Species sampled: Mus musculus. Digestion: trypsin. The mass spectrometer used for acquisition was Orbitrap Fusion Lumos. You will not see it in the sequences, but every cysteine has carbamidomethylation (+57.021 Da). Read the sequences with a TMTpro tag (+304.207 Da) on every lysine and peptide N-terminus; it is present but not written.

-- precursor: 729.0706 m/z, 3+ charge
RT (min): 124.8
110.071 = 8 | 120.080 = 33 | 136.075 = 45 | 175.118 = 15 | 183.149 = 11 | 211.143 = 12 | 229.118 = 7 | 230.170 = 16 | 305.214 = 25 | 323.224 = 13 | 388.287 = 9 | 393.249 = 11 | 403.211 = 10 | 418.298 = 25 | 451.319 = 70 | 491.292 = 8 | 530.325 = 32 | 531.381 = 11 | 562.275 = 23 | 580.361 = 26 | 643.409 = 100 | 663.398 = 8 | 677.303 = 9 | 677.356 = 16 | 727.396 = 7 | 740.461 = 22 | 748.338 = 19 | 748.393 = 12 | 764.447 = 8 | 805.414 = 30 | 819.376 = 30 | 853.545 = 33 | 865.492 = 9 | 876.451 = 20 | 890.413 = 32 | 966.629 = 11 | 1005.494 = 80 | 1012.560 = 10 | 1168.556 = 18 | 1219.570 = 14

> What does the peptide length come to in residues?
18 residues.

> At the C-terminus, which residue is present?
R, arginine.

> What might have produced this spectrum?
PGALPLLSELAAADNCLR
Estimated probability: 99%
Could also be: none found

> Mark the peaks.
y1 at 175.118, tag ion at 305.214, b3 at 530.325, y4 at 562.275, b4 at 643.409, y5 at 677.303, b5 at 740.461, y6 at 748.338, y7 at 819.376, b6 at 853.545, y8 at 890.413, b7 at 966.629, y11 at 1219.570

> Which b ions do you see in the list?
b3, b4, b5, b6 and b7.

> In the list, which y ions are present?
y1, y4, y5, y6, y7, y8 and y11.